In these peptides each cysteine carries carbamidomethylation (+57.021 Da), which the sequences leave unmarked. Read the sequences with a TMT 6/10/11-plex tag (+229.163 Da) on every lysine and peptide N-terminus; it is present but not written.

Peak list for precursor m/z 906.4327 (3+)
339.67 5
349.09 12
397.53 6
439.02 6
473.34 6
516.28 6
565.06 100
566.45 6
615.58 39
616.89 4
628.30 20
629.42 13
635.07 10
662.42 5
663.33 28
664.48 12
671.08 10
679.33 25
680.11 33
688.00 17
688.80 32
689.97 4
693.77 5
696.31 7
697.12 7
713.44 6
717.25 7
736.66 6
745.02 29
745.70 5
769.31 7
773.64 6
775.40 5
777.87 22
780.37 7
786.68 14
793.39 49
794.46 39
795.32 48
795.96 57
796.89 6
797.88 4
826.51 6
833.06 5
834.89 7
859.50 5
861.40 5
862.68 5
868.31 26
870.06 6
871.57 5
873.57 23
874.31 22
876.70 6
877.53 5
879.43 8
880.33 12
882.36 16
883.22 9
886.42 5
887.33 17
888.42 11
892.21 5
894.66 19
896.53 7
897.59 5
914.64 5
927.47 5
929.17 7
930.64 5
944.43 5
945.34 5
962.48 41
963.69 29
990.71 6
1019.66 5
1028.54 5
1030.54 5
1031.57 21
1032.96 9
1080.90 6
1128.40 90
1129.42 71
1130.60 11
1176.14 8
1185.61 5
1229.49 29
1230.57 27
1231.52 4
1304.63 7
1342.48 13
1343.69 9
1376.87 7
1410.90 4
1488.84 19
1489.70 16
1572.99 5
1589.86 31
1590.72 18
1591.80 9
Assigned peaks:
  349.09 y_3+
  565.06 y_10++
  566.45 y_11-H3PO4++
  615.58 y_11++
  663.33 b_5+
  664.48 b_5+ isotope
  679.33 y_6-NH3+ or b_13-H2O++
  688.80 b_13++
  696.31 y_6+
  745.02 b_14++
  775.40 y_7-H2O+
  793.39 y_7+
  795.32 b_15++
  834.89 b_16-H2O++
  861.40 b_7+
  930.64 y_19-H3PO4++
  944.43 b_8-H2O+
  962.48 b_8+
  1030.54 y_10-H3PO4+
  1031.57 a_9+ or y_9+
  1128.40 y_10+
  1129.42 y_10+ isotope
  1185.61 b_11-H2O+
  1229.49 y_11+
  1230.57 y_11+ isotope
  1304.63 b_12+
  1342.48 y_12+
  1488.84 b_14+
  1489.70 b_14+ isotope
  1589.86 b_15+
  1590.72 b_15+ isotope
Best hit: SGTSTPTTPGSTAITPGT(+79.97)PPSYSSR
P(correct): 0.98
Chemical formula: C109[13C]4H183N29[15N]O45P
Share of listed intensity explained: 53%
Bond coverage: 10 of 24
Source protein: Microtubule-associated protein 2 (Map2, P20357)
Location: 1592-1616
Measured neutral mass: 2716.276 Da
Stretches of unproven order: S1-T5, P6-T7, P9-T12, P16-T18, P20-Y22, S23-R25

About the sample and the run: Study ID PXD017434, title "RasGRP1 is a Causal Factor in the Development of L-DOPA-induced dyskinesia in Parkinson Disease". The biological material was derived from Mus musculus. Experimental condition: material: striatum; treatment: L-DOPA; extract: phosphopeptide enrichment (Fe-NTA). Proteolysis was carried out with trypsin. The measurements used Orbitrap Fusion as the mass spectrometer and CID for fragmentation. Fragment tolerance: 0.5 m/z.